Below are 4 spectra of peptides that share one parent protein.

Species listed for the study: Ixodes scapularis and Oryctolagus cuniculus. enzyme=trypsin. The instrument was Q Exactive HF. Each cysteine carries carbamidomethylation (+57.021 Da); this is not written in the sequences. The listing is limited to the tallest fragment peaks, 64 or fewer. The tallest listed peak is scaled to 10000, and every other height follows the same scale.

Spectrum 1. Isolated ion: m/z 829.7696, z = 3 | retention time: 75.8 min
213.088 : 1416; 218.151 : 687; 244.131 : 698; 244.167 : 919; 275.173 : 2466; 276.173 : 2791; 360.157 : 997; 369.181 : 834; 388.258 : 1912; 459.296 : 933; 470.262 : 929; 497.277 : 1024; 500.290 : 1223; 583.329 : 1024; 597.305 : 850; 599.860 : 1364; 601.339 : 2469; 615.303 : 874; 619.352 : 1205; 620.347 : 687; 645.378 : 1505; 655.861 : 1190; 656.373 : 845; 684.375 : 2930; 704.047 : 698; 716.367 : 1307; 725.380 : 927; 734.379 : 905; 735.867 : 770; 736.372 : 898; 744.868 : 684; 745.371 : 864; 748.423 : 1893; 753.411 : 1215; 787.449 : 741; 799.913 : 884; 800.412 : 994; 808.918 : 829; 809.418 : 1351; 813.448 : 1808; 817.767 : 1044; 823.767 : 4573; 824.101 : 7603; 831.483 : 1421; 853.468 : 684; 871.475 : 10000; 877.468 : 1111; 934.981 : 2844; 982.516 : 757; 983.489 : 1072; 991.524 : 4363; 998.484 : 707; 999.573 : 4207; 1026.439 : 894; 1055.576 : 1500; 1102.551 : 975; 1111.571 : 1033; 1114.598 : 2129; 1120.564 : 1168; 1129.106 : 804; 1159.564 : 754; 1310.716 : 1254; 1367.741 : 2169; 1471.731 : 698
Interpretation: ETFKLDEEKGPVDKPEWALGAK - confident, 99%
Assigned peaks: 213.088 (b2-H2O), 218.151 (y2), 244.131 (int(DK)), 275.173 (y3), 276.173 (int(FK)), 360.157 (b3-H2O), 369.181 (int(GPVD)), 388.258 (y4), 459.296 (y5), 500.290 (y9++), 597.305 (int(PEWAL)), 601.339 (b5-H2O), 619.352 (b5), 645.378 (y6), 655.861 (y12++), 684.375 (y13++), 704.047 (y19+++), 716.367 (b6-H2O), 734.379 (b6), 735.867 (b13-H2O++), 736.372 (b13-H2O++ 13C), 744.868 (b13++), 745.371 (b13++ 13C), 748.423 (y14++), 799.913 (b14-H2O++), 800.412 (b14-NH3++), 808.918 (b14++), 809.418 (b14++ 13C), 823.767 (parent-H2O+++), 824.101 (parent-NH3+++), 853.468 (y8-H2O), 871.475 (y8), 877.468 (y16++), 934.981 (y17++), 982.516 (y18-H2O++), 991.524 (y18++), 999.573 (y9), 1055.576 (y19++), 1102.551 (b9-H2O), 1114.598 (y10), 1120.564 (b9), 1129.106 (y20++), 1159.564 (b10-H2O), 1310.716 (y12), 1367.741 (y13)

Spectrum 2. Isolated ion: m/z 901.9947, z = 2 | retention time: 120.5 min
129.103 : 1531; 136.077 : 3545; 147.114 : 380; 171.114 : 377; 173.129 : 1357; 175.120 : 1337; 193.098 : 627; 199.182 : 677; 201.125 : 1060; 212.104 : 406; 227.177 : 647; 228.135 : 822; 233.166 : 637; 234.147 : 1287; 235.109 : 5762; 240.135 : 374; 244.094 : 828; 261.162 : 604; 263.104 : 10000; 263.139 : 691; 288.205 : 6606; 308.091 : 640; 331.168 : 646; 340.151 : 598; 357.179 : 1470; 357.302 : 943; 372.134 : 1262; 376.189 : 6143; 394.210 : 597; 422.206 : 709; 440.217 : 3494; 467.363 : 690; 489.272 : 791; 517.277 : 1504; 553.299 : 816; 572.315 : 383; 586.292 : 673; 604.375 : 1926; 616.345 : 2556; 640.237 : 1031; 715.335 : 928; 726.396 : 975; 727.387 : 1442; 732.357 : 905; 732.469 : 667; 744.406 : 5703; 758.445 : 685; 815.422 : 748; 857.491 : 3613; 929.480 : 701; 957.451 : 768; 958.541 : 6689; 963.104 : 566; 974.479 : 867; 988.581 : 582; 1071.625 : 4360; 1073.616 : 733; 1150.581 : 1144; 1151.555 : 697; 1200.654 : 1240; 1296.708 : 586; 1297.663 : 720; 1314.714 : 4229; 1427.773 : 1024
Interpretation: DFLINELTIQVNDLR - confident, 99%
Assigned peaks: 175.120 (y1), 199.182 (int(LI-CO)), 227.177 (int(LI)), 228.135 (int(IN)), 233.166 (int(FL-CO)), 235.109 (a2), 244.094 (int(NE)), 261.162 (int(FL)), 263.104 (b2), 288.205 (y2), 357.179 (int(INE)), 376.189 (b3), 489.272 (b4), 517.277 (y4), 586.292 (b5-NH3), 616.345 (y5), 715.335 (b6-NH3), 726.396 (y6-H2O), 727.387 (y6-NH3), 732.357 (b6), 744.406 (y6), 857.491 (y7), 929.480 (b8-NH3), 958.541 (y8), 1071.625 (y9), 1200.654 (y10), 1296.708 (y11-H2O), 1314.714 (y11), 1427.773 (y12)

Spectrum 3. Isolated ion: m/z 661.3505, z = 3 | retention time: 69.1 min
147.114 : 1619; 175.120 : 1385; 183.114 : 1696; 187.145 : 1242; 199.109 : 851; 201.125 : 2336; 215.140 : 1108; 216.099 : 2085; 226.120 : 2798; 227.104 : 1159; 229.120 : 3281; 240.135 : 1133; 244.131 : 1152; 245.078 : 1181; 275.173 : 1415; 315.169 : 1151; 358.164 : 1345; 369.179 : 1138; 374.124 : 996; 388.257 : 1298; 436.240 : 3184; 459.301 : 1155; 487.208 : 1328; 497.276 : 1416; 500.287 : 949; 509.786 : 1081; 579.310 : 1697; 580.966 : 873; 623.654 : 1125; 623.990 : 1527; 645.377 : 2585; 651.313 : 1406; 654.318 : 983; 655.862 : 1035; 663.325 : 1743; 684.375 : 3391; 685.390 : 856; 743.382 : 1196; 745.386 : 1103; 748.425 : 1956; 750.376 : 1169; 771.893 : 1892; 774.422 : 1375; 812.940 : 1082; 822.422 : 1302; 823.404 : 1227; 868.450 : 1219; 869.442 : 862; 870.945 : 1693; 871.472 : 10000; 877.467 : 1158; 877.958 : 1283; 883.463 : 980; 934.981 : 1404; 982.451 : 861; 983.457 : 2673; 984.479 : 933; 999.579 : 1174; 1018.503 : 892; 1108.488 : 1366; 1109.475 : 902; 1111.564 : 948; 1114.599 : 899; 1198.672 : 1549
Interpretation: LDEEKGPVDKPEWALGAK - confident, 99%
Assigned peaks: 147.114 (y1), 199.109 (int(PE-CO)), 201.125 (a2), 227.104 (int(PE)), 229.120 (b2), 244.131 (int(DK)), 245.078 (int(DE)), 275.173 (y3), 315.169 (int(EKG)), 358.164 (b3), 369.179 (int(GPVD)), 374.124 (int(DEE)), 388.257 (y4), 436.240 (y8++), 459.301 (y5), 487.208 (b4), 500.287 (y9++), 623.654 (y17+++), 623.990 (y17+++ 13C), 645.377 (y6), 654.318 (b6-H2O), 655.862 (y12++), 684.375 (y13++), 748.425 (y14++), 774.422 (y7), 812.940 (y15++), 868.450 (b8), 871.472 (y8), 877.467 (y16++), 934.981 (y17++), 999.579 (y9), 1111.564 (b10), 1114.599 (y10)

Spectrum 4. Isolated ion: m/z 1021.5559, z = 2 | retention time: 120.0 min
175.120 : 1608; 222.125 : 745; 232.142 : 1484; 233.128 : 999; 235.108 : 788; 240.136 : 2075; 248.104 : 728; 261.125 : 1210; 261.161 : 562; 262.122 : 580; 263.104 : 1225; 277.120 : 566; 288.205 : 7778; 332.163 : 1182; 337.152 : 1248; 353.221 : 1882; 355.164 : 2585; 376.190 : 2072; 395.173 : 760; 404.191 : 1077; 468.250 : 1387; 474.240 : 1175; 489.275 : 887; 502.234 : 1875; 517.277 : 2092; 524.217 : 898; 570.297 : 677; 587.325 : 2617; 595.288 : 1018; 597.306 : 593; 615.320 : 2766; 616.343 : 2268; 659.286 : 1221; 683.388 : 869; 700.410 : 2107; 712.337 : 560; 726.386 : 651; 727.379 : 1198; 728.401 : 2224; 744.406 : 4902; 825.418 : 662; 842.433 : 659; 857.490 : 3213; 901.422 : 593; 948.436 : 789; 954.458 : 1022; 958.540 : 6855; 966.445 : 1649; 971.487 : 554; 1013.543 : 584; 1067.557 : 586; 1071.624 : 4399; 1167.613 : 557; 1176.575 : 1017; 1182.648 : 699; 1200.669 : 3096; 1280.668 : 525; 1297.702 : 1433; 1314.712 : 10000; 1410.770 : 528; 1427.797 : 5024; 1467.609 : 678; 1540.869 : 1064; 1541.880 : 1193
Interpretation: [Gln->pyro-Glu]-QKDFLINELTIQVNDLR - confident, 99%
Assigned peaks: 175.120 (y1), 222.125 (b2-H2O), 235.108 (int(DF-CO)), 240.136 (b2), 261.161 (int(FL)), 263.104 (int(DF)), 288.205 (y2), 337.152 (b3-H2O), 355.164 (b3), 376.190 (int(DFL)), 474.240 (a4), 489.275 (int(DFLI)), 502.234 (b4), 517.277 (y4), 587.325 (a5), 597.306 (b5-H2O), 615.320 (b5), 616.343 (y5), 700.410 (a6), 727.379 (y6-NH3), 728.401 (b6), 744.406 (y6), 825.418 (b7-NH3), 857.490 (y7), 954.458 (b8-NH3), 958.540 (y8), 971.487 (b8), 1067.557 (b9-NH3), 1071.624 (y9), 1167.613 (b10-H2O), 1182.648 (y10-H2O), 1200.669 (y10), 1314.712 (y11), 1410.770 (y12-NH3), 1427.797 (y12), 1540.869 (y13), 1541.880 (y13 13C)

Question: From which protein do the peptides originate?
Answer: Troponin I (IscW_ISCW023443, B7QKT0, Ixodes scapularis).

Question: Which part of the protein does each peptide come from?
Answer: QKDFLINELTIQVNDLR (111-127), DFLINELTIQVNDLR (113-127), ETFKLDEEKGPVDKPEWALGAK (166-187), LDEEKGPVDKPEWALGAK (170-187).

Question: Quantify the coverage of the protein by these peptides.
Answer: The protein has 192 residues and they cover 39 of them (20%).